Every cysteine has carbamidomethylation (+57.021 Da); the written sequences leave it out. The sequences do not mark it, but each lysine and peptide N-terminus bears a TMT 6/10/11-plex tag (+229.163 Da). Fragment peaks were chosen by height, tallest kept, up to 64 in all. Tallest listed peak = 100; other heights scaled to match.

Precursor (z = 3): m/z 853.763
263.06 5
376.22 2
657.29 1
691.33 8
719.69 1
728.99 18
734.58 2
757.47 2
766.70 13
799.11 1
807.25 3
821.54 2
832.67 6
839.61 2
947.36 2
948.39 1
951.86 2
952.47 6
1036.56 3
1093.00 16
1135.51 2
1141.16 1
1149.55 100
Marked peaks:
ion	m/z
y2	263.06
y3	376.22
y14²⁺	807.25
b6	947.36
b12²⁺	839.61
b16³⁺	691.33
b17²⁺	1093.00
b18²⁺	1149.55
b18³⁺	766.70
b17³⁺ or y19-NH3³⁺	728.99
b6 M+1	948.39
Top hit: ENDEDDVHQRPLPQPALLPM[Oxidation]
Match probability: 90%
Mods: oxidation on M20
Monoisotopic mass: 2558.2638 Da
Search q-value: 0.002
From protein: Lymphocyte cytosolic protein 2 (LCP2, Q13094)
Specificity: one end was not made by the enzyme

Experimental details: Sample species: Homo sapiens. Sample details: run type: fraction series; strain: Jurkat; material: cells; health: T-cell acute lymphoblastic leukemia cell line; time: 4 hours; tmt channels: vehicle (DMSO) x3, ALV1 1 µM, ALV2 1 µM; fraction: 1. Proteolysis was carried out with trypsin. MS2 spectra: CID, acquired on Orbitrap Fusion Lumos. Expect fragment mass errors of up to 0.5 m/z.